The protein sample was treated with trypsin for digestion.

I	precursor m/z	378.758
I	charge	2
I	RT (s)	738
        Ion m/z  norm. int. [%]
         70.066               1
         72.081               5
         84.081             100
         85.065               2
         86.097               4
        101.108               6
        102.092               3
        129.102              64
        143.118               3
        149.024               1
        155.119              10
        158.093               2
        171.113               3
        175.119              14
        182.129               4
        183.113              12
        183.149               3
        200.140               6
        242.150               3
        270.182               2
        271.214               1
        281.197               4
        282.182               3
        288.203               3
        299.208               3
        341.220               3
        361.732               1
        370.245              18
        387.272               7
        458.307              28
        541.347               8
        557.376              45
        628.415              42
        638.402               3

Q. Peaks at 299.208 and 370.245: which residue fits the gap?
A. The peaks are 71.037 apart, matching alanine (A) with residue mass 71.037.

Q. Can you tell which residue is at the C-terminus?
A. Arginine [R].

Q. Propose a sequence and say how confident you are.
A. KAVAVLR
Assignment confidence: confident, 99%
Alternatives: none in contention

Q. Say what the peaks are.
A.
immonium K-NH3: 84.08
y5: 557.38
y6: 628.42
y4: 458.31
b4: 370.25
y1: 175.12
b2-NH3: 183.11
y3: 387.27
a1: 101.11
b2: 200.14
immonium V: 72.08
b2-H2O: 182.13
immonium L/I: 86.10
b3-H2O: 281.20
int(AV): 171.11
y2: 288.20
b3: 299.21
b3-NH3: 282.18
int(AV-CO): 143.12
int(AVA): 242.15
int(AVAV): 341.22
y1-NH3: 158.09
int(VAV): 270.18
a3: 271.21

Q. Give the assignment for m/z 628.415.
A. The identity of the m/z 628.415 peak is y6: the last 6 residues (AVAVLR), charge 1+.

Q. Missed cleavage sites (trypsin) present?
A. 1 altogether: after K1.